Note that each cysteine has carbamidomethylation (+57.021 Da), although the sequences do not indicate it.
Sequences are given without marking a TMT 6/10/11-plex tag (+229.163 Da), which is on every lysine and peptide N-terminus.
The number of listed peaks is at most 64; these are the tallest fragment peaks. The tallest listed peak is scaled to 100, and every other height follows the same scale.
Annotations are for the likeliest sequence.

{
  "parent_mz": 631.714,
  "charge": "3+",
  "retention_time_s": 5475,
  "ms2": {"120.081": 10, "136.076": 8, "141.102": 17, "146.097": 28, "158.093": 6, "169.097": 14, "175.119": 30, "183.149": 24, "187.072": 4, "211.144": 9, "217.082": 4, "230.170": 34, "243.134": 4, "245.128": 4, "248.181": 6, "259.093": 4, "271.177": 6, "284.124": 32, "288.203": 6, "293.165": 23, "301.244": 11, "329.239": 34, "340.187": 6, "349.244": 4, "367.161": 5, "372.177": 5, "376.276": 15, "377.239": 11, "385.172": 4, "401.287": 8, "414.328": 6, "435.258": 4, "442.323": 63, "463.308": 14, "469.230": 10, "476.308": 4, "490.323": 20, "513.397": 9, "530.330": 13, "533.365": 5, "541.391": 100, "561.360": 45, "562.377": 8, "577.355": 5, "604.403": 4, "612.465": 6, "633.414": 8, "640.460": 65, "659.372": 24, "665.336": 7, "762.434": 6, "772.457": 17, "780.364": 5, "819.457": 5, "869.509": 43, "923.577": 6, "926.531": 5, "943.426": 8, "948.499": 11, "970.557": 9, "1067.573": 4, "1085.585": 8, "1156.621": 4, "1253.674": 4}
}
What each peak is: 175.119 -> y1, 288.203 -> y2, 401.287 -> y3, 530.330 -> y4, 659.372 -> y5, 772.457 -> y6, 869.509 -> y7, 435.258 -> y7++, 970.557 -> y8, 1085.585 -> y9, 1156.621 -> y10, 1253.674 -> y11, 329.239 -> b1, 442.323 -> b2, 541.391 -> b3, 640.460 -> b4, 923.577 -> b7, 158.093 -> y1-NH3, 271.177 -> y2-NH3, 1067.573 -> y9-H2O, 301.244 -> a1, 414.328 -> a2, 513.397 -> a3, 612.465 -> a4, 141.102 -> PA-CO internal, 169.097 -> PA internal, 183.149 -> PI-CO internal, 187.072 -> AD internal, 211.144 -> PI internal, 217.082 -> DT internal, 243.134 -> IE internal, 259.093 -> EE internal, 284.124 -> PAD internal, 340.187 -> PIE internal, 372.177 -> IEE internal, 385.172 -> PADT internal, 469.230 -> PIEE internal, 230.170 -> intact tag
Sequence: VIVVPADTPIEEILR, 0.99
Chemical formula: C84[13C]4H150N19[15N]O25
Calculated mass: 1892.1186 Da
Cleavages seen: 14 of 14
Neutral mass: 1892.120 Da

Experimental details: Material from Synechococcus elongatus PCC 7942 = FACHB-805 was analysed. Sample conditions: strain: PCC 7942. Proteolysis was carried out with trypsin. Mass spectrometer: Q Exactive HF.